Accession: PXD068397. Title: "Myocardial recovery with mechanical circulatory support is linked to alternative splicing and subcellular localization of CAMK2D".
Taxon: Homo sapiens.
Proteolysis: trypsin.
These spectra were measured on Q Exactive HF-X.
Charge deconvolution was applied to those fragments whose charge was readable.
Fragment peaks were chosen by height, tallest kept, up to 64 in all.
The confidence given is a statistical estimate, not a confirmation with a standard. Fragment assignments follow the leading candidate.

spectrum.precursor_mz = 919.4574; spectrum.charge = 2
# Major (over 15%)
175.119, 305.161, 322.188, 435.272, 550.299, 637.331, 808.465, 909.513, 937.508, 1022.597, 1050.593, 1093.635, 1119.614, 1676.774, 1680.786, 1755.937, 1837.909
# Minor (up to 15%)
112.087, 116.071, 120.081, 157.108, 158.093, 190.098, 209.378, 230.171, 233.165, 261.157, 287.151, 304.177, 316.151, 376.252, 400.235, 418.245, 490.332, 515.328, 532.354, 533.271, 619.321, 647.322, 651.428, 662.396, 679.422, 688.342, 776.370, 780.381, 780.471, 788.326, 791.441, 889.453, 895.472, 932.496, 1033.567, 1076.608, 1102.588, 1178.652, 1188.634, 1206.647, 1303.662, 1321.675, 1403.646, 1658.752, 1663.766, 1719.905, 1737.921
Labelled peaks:
  112.09 imm R-NH3
  120.08 imm F
  157.11 y1-H2O
  158.09 y1-NH3
  175.12 y1
  304.18 y2-H2O
  305.16 y2-NH3
  316.15 internal-SDL
  322.19 y2
  376.25 b1
  418.25 y3-NH3
  435.27 y3
  515.33 b2-NH3
  532.35 b2
  533.27 y4-NH3
  550.30 y4
  619.32 y5-H2O
  637.33 y5
  651.43 a3
  662.40 b3-NH3
  679.42 b3
  780.47 a4
  788.33 y6
  791.44 b4-NH3
  808.47 b4
  909.51 a5
  937.51 b5
  1022.60 a6
  1033.57 b6-NH3
  1050.59 b6
  1403.65 b9
  1837.91 prec
Candidate peptides:
* [TMTpro]-ARFEELC[Trioxidation]SDLFR	90%
PTMs: a TMTpro tag on the N-terminus and trioxidation on C7; Elemental formula: C73[13C]7H125N19[15N]2O26S; Error: +0.1 ppm; Neutral mass: 1836.900 Da; Order not shown by the fragments: none